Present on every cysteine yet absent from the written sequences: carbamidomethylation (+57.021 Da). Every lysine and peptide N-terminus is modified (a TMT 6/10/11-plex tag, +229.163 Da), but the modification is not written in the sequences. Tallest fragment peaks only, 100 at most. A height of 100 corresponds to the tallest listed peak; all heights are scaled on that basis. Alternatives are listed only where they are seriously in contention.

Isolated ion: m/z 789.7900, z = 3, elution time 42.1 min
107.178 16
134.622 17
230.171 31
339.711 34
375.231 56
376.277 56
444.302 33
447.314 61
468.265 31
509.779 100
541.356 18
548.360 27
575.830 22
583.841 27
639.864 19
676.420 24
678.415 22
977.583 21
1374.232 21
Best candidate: TLPHAGETLQLTSIQTAK
Chance of being right: 0.99
Could also be: -
Modified residues: only the fixed ones | Elemental formula: C99[13C]8H181N25[15N]2O32 | Precursor mass error: -3.9 ppm | Intensity explained: 81% | Cleavages seen: 10 of 17 | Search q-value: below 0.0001 | Observed mass: 2366.348 Da
Marked peaks: b8-H2O 2+ (509.78); y2 (447.31); y1 (376.28); b5 2+ (375.23); b4 2+ (339.71); b2 (444.30); whole tag (230.17); b7 2+ (468.27); y3 (548.36); y4 (676.42); b4 (678.42); y7 (977.58); b3 (541.36)

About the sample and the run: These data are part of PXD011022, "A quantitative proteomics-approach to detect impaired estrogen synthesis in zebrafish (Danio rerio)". The sample is from Danio rerio. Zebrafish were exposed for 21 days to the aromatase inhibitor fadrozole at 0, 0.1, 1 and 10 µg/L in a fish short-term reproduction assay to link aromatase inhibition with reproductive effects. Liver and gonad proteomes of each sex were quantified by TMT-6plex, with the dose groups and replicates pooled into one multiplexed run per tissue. Recorded for this sample: material: testis; time: 21 days exposure. Proteins were digested with trypsin. Recorded on Q Exactive.